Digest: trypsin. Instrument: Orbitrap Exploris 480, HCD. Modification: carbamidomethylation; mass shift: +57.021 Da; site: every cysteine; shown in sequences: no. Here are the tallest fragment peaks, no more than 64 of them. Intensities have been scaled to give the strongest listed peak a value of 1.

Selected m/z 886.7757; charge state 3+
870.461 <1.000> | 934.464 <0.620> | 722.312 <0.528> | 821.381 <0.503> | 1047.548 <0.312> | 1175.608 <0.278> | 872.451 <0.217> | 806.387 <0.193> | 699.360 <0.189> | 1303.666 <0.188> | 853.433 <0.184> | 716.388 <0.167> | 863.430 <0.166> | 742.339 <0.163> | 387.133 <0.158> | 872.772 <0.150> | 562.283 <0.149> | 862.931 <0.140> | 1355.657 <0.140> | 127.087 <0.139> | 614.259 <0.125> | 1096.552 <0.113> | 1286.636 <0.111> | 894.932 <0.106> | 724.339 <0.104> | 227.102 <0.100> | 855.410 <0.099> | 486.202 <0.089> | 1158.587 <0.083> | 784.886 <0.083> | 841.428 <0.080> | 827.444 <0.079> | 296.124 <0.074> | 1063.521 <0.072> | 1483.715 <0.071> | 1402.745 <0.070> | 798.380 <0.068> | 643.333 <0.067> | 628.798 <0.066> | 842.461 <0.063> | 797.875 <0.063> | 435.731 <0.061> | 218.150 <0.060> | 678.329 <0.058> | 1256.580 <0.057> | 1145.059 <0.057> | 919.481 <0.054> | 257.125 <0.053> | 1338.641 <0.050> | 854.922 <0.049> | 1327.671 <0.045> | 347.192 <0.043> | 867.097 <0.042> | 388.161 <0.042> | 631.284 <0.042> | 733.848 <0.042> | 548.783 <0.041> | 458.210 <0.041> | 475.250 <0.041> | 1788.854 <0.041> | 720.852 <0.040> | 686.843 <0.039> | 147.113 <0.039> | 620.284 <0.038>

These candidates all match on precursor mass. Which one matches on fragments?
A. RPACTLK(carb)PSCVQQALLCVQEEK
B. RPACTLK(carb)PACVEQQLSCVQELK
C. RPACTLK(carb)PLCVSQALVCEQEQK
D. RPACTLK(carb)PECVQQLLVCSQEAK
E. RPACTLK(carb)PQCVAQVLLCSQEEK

(D)

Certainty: 90%
Explained peaks: 147.113 -> y(1), 218.150 -> y(2), 227.102 -> PE internal, 257.125 -> QQ internal, 347.192 -> y(3), 387.133 -> PEC internal, 435.731 -> b(7)^2+, 475.250 -> y(4), 486.202 -> PECV internal, 548.783 -> b(9)^2+, 562.283 -> y(5), 614.259 -> PECVQ internal, 620.284 -> b(10)-NH3^2+, 628.798 -> b(10)^2+, 643.333 -> y(11)-H2O^2+, 678.329 -> b(11)^2+, 699.360 -> b(6), 722.312 -> y(6), 733.848 -> b(12)-NH3^2+, 797.875 -> b(13)-NH3^2+, 798.380 -> b(13)-NH3^2+ 13C, 806.387 -> b(13)^2+, 821.381 -> y(7), 842.461 -> a(7), 853.433 -> b(7)-NH3, 862.931 -> b(14)^2+, 863.430 -> b(14)^2+ 13C, 870.461 -> b(7), 894.932 -> y(15)^2+, 919.481 -> b(15)^2+, 934.464 -> y(8), 1047.548 -> y(9), 1096.552 -> b(9), 1158.587 -> y(10)-NH3, 1175.608 -> y(10), 1256.580 -> b(10), 1286.636 -> y(11)-NH3, 1303.666 -> y(11), 1338.641 -> b(11)-NH3, 1355.657 -> b(11), 1402.745 -> y(12), 1483.715 -> b(12), 1788.854 -> y(15)